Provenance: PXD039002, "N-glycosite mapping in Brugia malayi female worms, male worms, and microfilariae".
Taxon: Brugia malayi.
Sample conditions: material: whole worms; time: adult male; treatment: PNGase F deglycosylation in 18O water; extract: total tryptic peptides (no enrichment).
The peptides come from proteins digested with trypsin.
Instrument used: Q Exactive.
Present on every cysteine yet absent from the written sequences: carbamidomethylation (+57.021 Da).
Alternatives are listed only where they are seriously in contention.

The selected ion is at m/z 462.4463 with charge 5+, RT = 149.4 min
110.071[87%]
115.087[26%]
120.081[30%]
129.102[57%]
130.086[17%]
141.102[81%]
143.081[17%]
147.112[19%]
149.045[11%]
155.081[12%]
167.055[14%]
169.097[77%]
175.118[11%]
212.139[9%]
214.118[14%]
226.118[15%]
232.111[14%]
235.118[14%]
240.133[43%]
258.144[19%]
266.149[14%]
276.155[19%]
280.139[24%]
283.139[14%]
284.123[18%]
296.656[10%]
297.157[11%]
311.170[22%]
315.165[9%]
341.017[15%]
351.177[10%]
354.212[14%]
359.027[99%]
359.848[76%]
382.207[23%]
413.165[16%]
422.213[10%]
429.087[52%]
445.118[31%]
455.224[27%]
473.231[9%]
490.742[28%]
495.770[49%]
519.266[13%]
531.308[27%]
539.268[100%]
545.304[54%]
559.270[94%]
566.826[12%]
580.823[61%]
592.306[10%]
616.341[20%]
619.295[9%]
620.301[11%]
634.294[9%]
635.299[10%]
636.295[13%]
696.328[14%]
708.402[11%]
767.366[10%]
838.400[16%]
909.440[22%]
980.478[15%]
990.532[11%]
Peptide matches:
1. KADKPPAPAGGVAAPAAAAHPGEEK 0.99
Modifications: none | Monoisotopic mass: 2307.1971 Da | Precursor error: -0.9 ppm | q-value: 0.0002
Explained peaks: immonium H at 110.071, int. AA-CO at 115.087, y1-H2O at 129.102, y1-NH3 at 130.086, int. PA-CO at 141.102, int. AA at 143.081, y1 at 147.112, int. PG at 155.081, int. PA at 169.097, int. GGV at 214.118, int. PAG at 226.118, int. HP at 235.118, int. APA at 240.133, y2-H2O at 258.144, int. PPA at 266.149, y2 at 276.155, y5 2+ at 280.139, int. PAGG at 283.139, int. PGE at 284.123, b3-H2O at 297.157, int. AAPA at 311.170, b3 at 315.165, int. AAAH at 351.177, y11 3+ at 359.848, int. PAGGV at 382.207, int. PGEE at 413.165, y9 2+ at 455.224, y10 2+ at 490.742, b11 2+ at 495.770, int. PAAAAH at 519.266, y11 2+ at 539.268, b12 2+ at 545.304, y5 at 559.270, b13 2+ at 580.823, b14 2+ at 616.341, y6 at 696.328, b7 at 708.402, y7 at 767.366, y8 at 838.400, y9 at 909.440, y10 at 980.478, b11 at 990.532